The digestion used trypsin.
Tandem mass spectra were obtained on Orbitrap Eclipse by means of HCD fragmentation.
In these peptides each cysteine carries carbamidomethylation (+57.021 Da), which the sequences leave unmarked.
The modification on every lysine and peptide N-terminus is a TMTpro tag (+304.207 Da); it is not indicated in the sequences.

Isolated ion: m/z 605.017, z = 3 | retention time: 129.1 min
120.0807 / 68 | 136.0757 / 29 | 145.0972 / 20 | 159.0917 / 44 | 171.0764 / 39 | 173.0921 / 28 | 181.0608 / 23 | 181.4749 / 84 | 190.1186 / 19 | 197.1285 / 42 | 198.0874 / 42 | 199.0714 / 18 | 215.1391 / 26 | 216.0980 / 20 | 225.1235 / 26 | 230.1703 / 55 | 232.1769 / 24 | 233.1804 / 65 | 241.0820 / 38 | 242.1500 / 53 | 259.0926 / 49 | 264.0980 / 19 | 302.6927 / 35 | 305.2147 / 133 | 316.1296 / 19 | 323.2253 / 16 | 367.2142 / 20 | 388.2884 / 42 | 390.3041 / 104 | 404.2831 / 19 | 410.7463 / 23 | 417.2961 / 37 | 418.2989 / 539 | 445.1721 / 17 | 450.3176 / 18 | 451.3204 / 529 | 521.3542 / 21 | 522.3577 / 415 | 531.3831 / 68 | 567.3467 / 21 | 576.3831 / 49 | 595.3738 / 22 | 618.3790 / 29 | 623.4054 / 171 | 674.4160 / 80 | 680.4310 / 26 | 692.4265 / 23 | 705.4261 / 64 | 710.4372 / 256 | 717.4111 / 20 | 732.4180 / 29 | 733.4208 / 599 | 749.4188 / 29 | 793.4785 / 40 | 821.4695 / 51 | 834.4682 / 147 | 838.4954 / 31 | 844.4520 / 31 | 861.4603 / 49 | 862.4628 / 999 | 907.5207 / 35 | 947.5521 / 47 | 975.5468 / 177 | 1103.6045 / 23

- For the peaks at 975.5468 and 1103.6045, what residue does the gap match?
  The spacing comes out at 128.0577. That corresponds to glutamine (Q), residue mass 128.0586.

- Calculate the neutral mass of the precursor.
  1812.029 Da, i.e. (m/z − 1.00728) × 3.

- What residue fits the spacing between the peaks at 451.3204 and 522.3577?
  With a residue mass of 71.0371, alanine (A) matches the gap of 71.0373.

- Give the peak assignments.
  y1 451.3204; y2 522.3577; y3 623.4054; y4 710.4372; y5 838.4954; b1 418.2989; b3 733.4208; b4 862.4628; b5 975.5468; b6 1103.6045; y4-H2O 692.4265; y5-NH3 821.4695; y5-H2O++ 410.7463; b4-H2O 844.4520; a1 390.3041; a2 576.3831; a3 705.4261; a4 834.4682; a5 947.5521; int. TA-CO 145.0972; int. TA 173.0921; int. QS-H2O 198.0874; int. QS 216.0980; int. EE-H2O 241.0820; int. LQ 242.1500; int. EE 259.0926; int. WE 316.1296; int. WEE 445.1721; W immonium 159.0917; tag ion 305.2147

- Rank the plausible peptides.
  1) LWEELQSTAK, almost certain

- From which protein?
  Spectrin beta chain, erythrocytic (Sptb, P15508, Mus musculus), residues 1352 to 1361.

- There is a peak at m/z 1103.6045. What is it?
  m/z 1103.6045 is due to b6, that is, the first 6 residues (LWEELQ), charge 1+.

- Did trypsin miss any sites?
  Missed sites: 0.

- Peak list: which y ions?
  y1, y2, y3, y4 and y5.